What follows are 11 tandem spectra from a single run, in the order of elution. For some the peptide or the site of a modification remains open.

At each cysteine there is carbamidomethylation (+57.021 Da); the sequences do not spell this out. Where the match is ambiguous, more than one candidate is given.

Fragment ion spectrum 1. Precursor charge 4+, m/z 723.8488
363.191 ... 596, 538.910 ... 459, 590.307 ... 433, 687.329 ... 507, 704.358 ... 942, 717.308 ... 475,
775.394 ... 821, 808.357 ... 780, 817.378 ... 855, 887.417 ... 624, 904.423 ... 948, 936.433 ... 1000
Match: ETDNSAVKPHSHEEAVASVEANNLSEK
Conf.: 60%
Other possibilities: none close
Neutral mass: 2891.366 Da
Labelled peaks:
363.191 ... 596 y3, 538.910 ... 459 none, 590.307 ... 433 y5, 687.329 ... 507 y6-17, 704.358 ... 942 y6, 717.308 ... 475 b7,
775.394 ... 821 y7, 808.357 ... 780 b15-17^2+, 817.378 ... 855 none, 887.417 ... 624 y8-17, 904.423 ... 948 y8, 936.433 ... 1000 b18-18^2+

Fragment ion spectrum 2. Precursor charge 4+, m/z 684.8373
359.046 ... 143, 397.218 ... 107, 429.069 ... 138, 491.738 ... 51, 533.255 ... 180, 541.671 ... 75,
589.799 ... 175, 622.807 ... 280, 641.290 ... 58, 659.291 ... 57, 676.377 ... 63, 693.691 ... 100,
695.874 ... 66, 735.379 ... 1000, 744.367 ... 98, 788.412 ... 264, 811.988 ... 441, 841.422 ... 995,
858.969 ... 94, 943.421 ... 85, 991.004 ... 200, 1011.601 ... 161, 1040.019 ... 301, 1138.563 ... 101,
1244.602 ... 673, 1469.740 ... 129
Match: AELESEPDAIPDPKPETEPETKGEK
Conf.: 90%
Other possibilities: none close
Modified residues: none; Elemental formula: C117H186N28O47; Theoretical neutral mass: 2735.3025 Da; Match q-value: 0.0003; Neutral mass: 2735.320 Da
Labelled peaks:
359.046 ... 143 none, 397.218 ... 107 none, 429.069 ... 138 none, 491.738 ... 51 none, 533.255 ... 180 none, 541.671 ... 75 none,
589.799 ... 175 none, 622.807 ... 280 y11^2+, 641.290 ... 58 none, 659.291 ... 57 b6, 676.377 ... 63 none, 693.691 ... 100 none,
695.874 ... 66 none, 735.379 ... 1000 y13^2+, 744.367 ... 98 none, 788.412 ... 264 y7, 811.988 ... 441 none, 841.422 ... 995 y15^2+,
858.969 ... 94 none, 943.421 ... 85 none, 991.004 ... 200 y18^2+, 1011.601 ... 161 none, 1040.019 ... 301 none, 1138.563 ... 101 y21-18^2+,
1244.602 ... 673 y11, 1469.740 ... 129 y13

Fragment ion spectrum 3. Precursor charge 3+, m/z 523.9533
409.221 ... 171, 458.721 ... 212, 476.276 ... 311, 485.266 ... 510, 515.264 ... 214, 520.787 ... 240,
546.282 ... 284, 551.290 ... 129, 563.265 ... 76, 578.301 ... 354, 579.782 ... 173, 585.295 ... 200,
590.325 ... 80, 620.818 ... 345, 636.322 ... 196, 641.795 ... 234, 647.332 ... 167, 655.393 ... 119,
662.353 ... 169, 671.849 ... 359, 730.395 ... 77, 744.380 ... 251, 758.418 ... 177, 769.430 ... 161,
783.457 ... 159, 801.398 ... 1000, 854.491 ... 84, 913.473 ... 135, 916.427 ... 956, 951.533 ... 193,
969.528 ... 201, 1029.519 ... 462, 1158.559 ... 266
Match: KVALEIDGPTHFSR
Conf.: 99%
Other possibilities: none close
Modified residues: none; Elemental formula: C70H112N20O21; Theoretical neutral mass: 1568.8311 Da; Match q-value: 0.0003; Neutral mass: 1568.838 Da
Labelled peaks:
409.221 ... 171 y3, 458.721 ... 212 y8^2+, 476.276 ... 311 none, 485.266 ... 510 none, 515.264 ... 214 y9^2+, 520.787 ... 240 none,
546.282 ... 284 y4, 551.290 ... 129 none, 563.265 ... 76 none, 578.301 ... 354 none, 579.782 ... 173 y10^2+, 585.295 ... 200 none,
590.325 ... 80 none, 620.818 ... 345 none, 636.322 ... 196 y11^2+, 641.795 ... 234 none, 647.332 ... 167 y5, 655.393 ... 119 none,
662.353 ... 169 none, 671.849 ... 359 y12^2+, 730.395 ... 77 none, 744.380 ... 251 y6, 758.418 ... 177 none, 769.430 ... 161 none,
783.457 ... 159 none, 801.398 ... 1000 y7, 854.491 ... 84 none, 913.473 ... 135 none, 916.427 ... 956 y8, 951.533 ... 193 none,
969.528 ... 201 none, 1029.519 ... 462 y9, 1158.559 ... 266 y10

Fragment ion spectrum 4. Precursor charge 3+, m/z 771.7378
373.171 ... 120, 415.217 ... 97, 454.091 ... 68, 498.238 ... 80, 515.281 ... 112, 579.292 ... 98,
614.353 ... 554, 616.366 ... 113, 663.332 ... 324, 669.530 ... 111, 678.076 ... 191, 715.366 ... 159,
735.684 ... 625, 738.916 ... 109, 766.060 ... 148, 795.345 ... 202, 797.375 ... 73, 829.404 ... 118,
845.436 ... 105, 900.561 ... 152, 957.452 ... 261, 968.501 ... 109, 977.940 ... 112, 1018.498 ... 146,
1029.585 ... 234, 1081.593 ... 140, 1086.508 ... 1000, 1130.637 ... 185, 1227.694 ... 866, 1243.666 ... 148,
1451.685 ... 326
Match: KEDTQLNAGEPTEEGIKNVIK
Conf.: 90%
Other possibilities: none close
Modified residues: none; Elemental formula: C98H165N27O37; Theoretical neutral mass: 2312.1860 Da; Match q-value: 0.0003; Neutral mass: 2312.192 Da
Labelled peaks:
373.171 ... 120 b3, 415.217 ... 97 none, 454.091 ... 68 none, 498.238 ... 80 none, 515.281 ... 112 none, 579.292 ... 98 none,
614.353 ... 554 y11^2+, 616.366 ... 113 none, 663.332 ... 324 none, 669.530 ... 111 none, 678.076 ... 191 none, 715.366 ... 159 b6,
735.684 ... 625 none, 738.916 ... 109 none, 766.060 ... 148 prec-17^3+, 795.345 ... 202 none, 797.375 ... 73 none, 829.404 ... 118 b7,
845.436 ... 105 none, 900.561 ... 152 y8, 957.452 ... 261 b9, 968.501 ... 109 none, 977.940 ... 112 none, 1018.498 ... 146 b19-18^2+,
1029.585 ... 234 y9, 1081.593 ... 140 none, 1086.508 ... 1000 b10, 1130.637 ... 185 y10, 1227.694 ... 866 y11, 1243.666 ... 148 none,
1451.685 ... 326 none

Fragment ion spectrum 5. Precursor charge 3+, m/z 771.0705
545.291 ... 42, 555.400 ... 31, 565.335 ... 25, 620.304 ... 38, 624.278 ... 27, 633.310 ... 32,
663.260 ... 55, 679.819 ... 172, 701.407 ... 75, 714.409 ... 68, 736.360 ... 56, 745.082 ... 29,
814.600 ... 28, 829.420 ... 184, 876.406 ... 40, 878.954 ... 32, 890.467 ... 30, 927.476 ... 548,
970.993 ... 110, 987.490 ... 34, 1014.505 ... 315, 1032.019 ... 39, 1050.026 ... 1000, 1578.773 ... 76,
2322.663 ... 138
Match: LVASSPVSVLPPRGDTDSAADTR
Conf.: 90%
Other possibilities: none close
Modified residues: none; Elemental formula: C97H163N29O36; Theoretical neutral mass: 2310.1816 Da; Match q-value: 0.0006; Neutral mass: 2310.190 Da
Labelled peaks:
545.291 ... 42 none, 555.400 ... 31 none, 565.335 ... 25 none, 620.304 ... 38 y6, 624.278 ... 27 none, 633.310 ... 32 none,
663.260 ... 55 none, 679.819 ... 172 y13^2+, 701.407 ... 75 none, 714.409 ... 68 none, 736.360 ... 56 y14^2+, 745.082 ... 29 none,
814.600 ... 28 none, 829.420 ... 184 y16^2+, 876.406 ... 40 none, 878.954 ... 32 y17^2+, 890.467 ... 30 none, 927.476 ... 548 y18^2+,
970.993 ... 110 y19^2+, 987.490 ... 34 none, 1014.505 ... 315 y20^2+, 1032.019 ... 39 none, 1050.026 ... 1000 y21^2+, 1578.773 ... 76 none,
2322.663 ... 138 none

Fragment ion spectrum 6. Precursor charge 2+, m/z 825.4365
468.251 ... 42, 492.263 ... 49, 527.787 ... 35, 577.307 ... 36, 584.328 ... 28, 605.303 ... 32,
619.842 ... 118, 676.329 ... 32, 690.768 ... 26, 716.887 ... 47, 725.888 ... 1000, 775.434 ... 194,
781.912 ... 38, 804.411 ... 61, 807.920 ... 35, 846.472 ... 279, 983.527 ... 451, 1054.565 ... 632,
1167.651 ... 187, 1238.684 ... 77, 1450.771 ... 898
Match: AQPDAIAHASAEIISR
Conf.: 90%
Other possibilities: none close
Modified residues: none; Elemental formula: C70H116N22O24; Theoretical neutral mass: 1648.8533 Da; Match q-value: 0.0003; Neutral mass: 1648.858 Da
Labelled peaks:
468.251 ... 42 none, 492.263 ... 49 y9^2+, 527.787 ... 35 y10^2+, 577.307 ... 36 none, 584.328 ... 28 y11^2+, 605.303 ... 32 int. PDAIAH,
619.842 ... 118 y12^2+, 676.329 ... 32 none, 690.768 ... 26 none, 716.887 ... 47 y14-18^2+, 725.888 ... 1000 y14^2+, 775.434 ... 194 y7,
781.912 ... 38 none, 804.411 ... 61 b8, 807.920 ... 35 none, 846.472 ... 279 y8, 983.527 ... 451 y9, 1054.565 ... 632 y10,
1167.651 ... 187 y11, 1238.684 ... 77 y12, 1450.771 ... 898 y14

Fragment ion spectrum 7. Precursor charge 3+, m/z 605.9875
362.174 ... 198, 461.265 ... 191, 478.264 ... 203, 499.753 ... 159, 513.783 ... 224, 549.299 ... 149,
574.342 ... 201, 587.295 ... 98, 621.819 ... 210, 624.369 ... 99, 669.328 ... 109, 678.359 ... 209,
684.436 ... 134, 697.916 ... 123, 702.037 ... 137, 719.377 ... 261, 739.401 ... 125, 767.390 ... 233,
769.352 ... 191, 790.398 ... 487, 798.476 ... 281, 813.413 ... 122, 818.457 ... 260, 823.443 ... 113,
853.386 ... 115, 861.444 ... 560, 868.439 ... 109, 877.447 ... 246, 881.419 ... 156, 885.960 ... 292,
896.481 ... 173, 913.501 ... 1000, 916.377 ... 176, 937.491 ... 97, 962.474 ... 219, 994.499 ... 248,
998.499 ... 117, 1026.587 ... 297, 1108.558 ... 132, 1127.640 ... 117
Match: [Gln->pyro-Glu]-QLHVLPFHAALSQESR
Conf.: 90%
Other possibilities: none close
Modified residues: cyclisation to pyroglutamate on the N-terminus; Elemental formula: C82H126N24O23; Theoretical neutral mass: 1814.9428 Da; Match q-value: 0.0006; Neutral mass: 1814.941 Da
Labelled peaks:
362.174 ... 198 none, 461.265 ... 191 none, 478.264 ... 203 b8^2+, 499.753 ... 159 y9^2+, 513.783 ... 224 b9^2+, 549.299 ... 149 b10^2+,
574.342 ... 201 b5, 587.295 ... 98 none, 621.819 ... 210 y11^2+, 624.369 ... 99 none, 669.328 ... 109 none, 678.359 ... 209 y12^2+,
684.436 ... 134 none, 697.916 ... 123 none, 702.037 ... 137 none, 719.377 ... 261 y6, 739.401 ... 125 none, 767.390 ... 233 none,
769.352 ... 191 none, 790.398 ... 487 y7, 798.476 ... 281 none, 813.413 ... 122 none, 818.457 ... 260 b7, 823.443 ... 113 none,
853.386 ... 115 none, 861.444 ... 560 y8, 868.439 ... 109 none, 877.447 ... 246 none, 881.419 ... 156 none, 885.960 ... 292 none,
896.481 ... 173 none, 913.501 ... 1000 none, 916.377 ... 176 none, 937.491 ... 97 b8-18, 962.474 ... 219 none, 994.499 ... 248 none,
998.499 ... 117 y9, 1026.587 ... 297 none, 1108.558 ... 132 none, 1127.640 ... 117 none

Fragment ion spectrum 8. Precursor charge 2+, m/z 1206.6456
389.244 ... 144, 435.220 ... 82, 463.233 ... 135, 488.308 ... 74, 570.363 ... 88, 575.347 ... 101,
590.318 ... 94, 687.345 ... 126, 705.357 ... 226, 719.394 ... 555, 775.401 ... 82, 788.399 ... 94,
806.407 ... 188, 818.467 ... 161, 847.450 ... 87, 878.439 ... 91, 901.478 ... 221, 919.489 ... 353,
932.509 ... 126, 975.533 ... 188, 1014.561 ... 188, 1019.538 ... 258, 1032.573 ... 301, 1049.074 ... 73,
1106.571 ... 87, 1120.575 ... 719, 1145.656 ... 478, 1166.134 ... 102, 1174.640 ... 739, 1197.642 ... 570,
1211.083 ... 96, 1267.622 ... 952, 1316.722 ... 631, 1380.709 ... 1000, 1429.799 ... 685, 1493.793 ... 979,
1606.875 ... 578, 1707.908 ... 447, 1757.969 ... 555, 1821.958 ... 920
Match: TVDFKNTLLIM[Oxidation]TSNVGSSVIEK
Conf.: 99%
Other possibilities: none close
Modified residues: oxidation on M11; Elemental formula: C105H178N26O36S; Theoretical neutral mass: 2411.2618 Da; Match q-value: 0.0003; Neutral mass: 2411.277 Da
Labelled peaks:
389.244 ... 144 y3, 435.220 ... 82 none, 463.233 ... 135 none, 488.308 ... 74 y4, 570.363 ... 88 none, 575.347 ... 101 y5,
590.318 ... 94 none, 687.345 ... 126 b6-18, 705.357 ... 226 b6, 719.394 ... 555 y7, 775.401 ... 82 none, 788.399 ... 94 b7-18,
806.407 ... 188 b7, 818.467 ... 161 y8, 847.450 ... 87 b15^2+, 878.439 ... 91 none, 901.478 ... 221 b8-18, 919.489 ... 353 b8,
932.509 ... 126 y9, 975.533 ... 188 y18^2+, 1014.561 ... 188 b9-18, 1019.538 ... 258 y10, 1032.573 ... 301 b9, 1049.074 ... 73 y19^2+,
1106.571 ... 87 y20^2+, 1120.575 ... 719 y11, 1145.656 ... 478 b10, 1166.134 ... 102 none, 1174.640 ... 739 prec-64^2+, 1197.642 ... 570 prec-18^2+,
1211.083 ... 96 none, 1267.622 ... 952 y12, 1316.722 ... 631 none, 1380.709 ... 1000 y13, 1429.799 ... 685 y14-64, 1493.793 ... 979 y14,
1606.875 ... 578 y15, 1707.908 ... 447 y16, 1757.969 ... 555 y17-64, 1821.958 ... 920 y17

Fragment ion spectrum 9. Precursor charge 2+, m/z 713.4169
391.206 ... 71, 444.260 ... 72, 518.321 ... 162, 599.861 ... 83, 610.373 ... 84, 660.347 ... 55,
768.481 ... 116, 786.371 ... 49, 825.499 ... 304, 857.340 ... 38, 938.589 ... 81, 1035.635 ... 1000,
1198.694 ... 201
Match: NIYPIGPLIVNGR
Conf.: 90%
Other possibilities: none close
Modified residues: none; Elemental formula: C66H108N18O17; Theoretical neutral mass: 1424.8140 Da; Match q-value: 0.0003; Neutral mass: 1424.819 Da
Labelled peaks:
391.206 ... 71 b3, 444.260 ... 72 none, 518.321 ... 162 y10^2+, 599.861 ... 83 y11^2+, 610.373 ... 84 none, 660.347 ... 55 none,
768.481 ... 116 y7, 786.371 ... 49 none, 825.499 ... 304 y8, 857.340 ... 38 none, 938.589 ... 81 y9, 1035.635 ... 1000 y10,
1198.694 ... 201 y11

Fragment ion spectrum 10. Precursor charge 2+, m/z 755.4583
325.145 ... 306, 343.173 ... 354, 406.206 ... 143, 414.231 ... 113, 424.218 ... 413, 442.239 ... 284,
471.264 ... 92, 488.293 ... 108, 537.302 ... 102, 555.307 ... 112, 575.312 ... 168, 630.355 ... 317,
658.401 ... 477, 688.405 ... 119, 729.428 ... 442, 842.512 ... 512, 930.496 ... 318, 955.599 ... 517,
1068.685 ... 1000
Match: SGPTVILLAGLQGVGK
Conf.: 90%
Other possibilities: none close
Modified residues: none; Elemental formula: C68H120N18O20; Theoretical neutral mass: 1508.8926 Da; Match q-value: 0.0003; Neutral mass: 1508.902 Da
Labelled peaks:
325.145 ... 306 none, 343.173 ... 354 none, 406.206 ... 143 none, 414.231 ... 113 none, 424.218 ... 413 b5-18, 442.239 ... 284 none,
471.264 ... 92 y5-17, 488.293 ... 108 none, 537.302 ... 102 b6-18, 555.307 ... 112 none, 575.312 ... 168 none, 630.355 ... 317 none,
658.401 ... 477 y7, 688.405 ... 119 none, 729.428 ... 442 y8, 842.512 ... 512 y9, 930.496 ... 318 none, 955.599 ... 517 y10,
1068.685 ... 1000 y11

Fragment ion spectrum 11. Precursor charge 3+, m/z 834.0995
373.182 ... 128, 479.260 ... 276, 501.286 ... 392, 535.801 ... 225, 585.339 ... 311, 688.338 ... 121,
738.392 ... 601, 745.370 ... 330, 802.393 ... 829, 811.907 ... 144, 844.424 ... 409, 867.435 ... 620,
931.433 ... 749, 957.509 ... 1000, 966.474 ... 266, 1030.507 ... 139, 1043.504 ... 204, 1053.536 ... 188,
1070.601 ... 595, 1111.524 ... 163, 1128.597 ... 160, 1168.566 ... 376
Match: VLNM[Oxidation]VDGVLLVVDSVEGPM[Oxidation]PQTR
Conf.: 90%
Other possibilities: none close
Modified residues: oxidation on M4 and oxidation on M19; Elemental formula: C107H182N28O36S2; Theoretical neutral mass: 2499.2713 Da; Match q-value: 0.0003; Neutral mass: 2499.277 Da
Labelled peaks:
373.182 ... 128 y6^2+, 479.260 ... 276 none, 501.286 ... 392 y4, 535.801 ... 225 none, 585.339 ... 311 none, 688.338 ... 121 b6,
738.392 ... 601 y7-64, 745.370 ... 330 b7, 802.393 ... 829 y7, 811.907 ... 144 none, 844.424 ... 409 b8, 867.435 ... 620 y8-64,
931.433 ... 749 y8, 957.509 ... 1000 b9, 966.474 ... 266 none, 1030.507 ... 139 y9, 1043.504 ... 204 none, 1053.536 ... 188 y10-64,
1070.601 ... 595 b10, 1111.524 ... 163 none, 1128.597 ... 160 none, 1168.566 ... 376 y11-64

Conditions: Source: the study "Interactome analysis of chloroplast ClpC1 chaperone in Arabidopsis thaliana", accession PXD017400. Organism(s): Arabidopsis thaliana. Conditions of this sample: material: rosette leaf, StrepTactin affinity eluate. Protease for the digest: trypsin. Note that the instrument was Q Exactive.